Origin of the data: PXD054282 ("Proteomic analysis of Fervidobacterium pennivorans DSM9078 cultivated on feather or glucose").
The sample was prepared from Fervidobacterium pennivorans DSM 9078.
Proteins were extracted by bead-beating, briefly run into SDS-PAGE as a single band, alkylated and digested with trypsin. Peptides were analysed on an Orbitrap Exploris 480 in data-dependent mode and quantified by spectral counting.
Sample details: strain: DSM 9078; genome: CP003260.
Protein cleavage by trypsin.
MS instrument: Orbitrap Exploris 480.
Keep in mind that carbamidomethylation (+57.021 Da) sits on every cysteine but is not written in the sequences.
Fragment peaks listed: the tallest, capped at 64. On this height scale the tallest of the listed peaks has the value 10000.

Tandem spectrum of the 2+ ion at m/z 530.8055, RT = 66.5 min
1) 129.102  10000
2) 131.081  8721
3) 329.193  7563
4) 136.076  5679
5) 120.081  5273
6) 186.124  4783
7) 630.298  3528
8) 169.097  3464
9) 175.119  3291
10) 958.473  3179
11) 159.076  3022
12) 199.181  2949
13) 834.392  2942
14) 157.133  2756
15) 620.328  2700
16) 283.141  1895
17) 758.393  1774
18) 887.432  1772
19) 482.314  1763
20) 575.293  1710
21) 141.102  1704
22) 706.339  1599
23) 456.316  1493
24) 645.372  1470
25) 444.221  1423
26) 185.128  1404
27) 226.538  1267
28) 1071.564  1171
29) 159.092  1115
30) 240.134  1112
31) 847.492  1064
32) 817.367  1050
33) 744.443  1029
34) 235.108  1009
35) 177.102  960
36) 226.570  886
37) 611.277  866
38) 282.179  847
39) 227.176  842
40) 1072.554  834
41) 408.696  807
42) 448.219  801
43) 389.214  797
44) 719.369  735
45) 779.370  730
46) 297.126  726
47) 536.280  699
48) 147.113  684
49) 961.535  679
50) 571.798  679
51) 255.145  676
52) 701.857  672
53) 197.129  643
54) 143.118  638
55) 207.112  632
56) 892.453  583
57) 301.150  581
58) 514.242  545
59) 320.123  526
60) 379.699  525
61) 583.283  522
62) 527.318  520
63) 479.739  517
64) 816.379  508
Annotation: y1-H2O 129.102 | immonium Y 136.076 | a2 186.124 | y4 456.316 | y7 847.492 | y1 147.113
Proposed sequence: NVYDIPVIK
Probability correct: 45%
Precursor neutral mass: 1059.596 Da